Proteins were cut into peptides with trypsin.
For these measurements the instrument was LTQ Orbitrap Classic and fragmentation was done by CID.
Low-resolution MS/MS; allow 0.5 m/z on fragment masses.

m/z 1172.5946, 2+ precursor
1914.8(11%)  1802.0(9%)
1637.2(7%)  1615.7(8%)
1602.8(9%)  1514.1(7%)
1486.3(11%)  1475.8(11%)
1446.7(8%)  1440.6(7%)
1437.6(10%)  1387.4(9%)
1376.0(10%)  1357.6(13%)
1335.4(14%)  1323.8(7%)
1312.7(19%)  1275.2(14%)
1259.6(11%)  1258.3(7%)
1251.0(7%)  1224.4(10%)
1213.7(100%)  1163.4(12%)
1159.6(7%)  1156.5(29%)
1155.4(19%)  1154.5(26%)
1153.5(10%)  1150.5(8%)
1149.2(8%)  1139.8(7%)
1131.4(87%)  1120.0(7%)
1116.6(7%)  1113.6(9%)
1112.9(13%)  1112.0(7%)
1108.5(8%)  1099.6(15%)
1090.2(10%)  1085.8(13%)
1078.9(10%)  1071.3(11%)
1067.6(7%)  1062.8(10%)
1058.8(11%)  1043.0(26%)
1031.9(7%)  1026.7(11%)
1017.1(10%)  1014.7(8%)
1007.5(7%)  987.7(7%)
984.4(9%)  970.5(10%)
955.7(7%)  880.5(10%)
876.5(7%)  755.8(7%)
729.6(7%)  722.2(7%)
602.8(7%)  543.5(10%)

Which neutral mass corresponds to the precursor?
A neutral mass of 2343.175 Da follows from (m/z − 1.00728) × 2.

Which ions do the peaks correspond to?
543.5: y5
970.5: y9
1085.8: y10
1156.5: y11
1213.7: y12
1312.7: y13
1475.8: y14
984.4: y18^2
722.2: b7
1131.4: b10
1259.6: b12
1615.7: b15
1802.0: b17
1914.8: b18
1067.6: y10-18
1113.6: b10-18
1163.4: prec-18^2

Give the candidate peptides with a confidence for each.
#1 AAYAEESFYVGADQLDALVAIK: probable

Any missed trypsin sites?
Missed sites: 0.

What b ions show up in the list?
b7, b10, b12, b15, b17 and b18.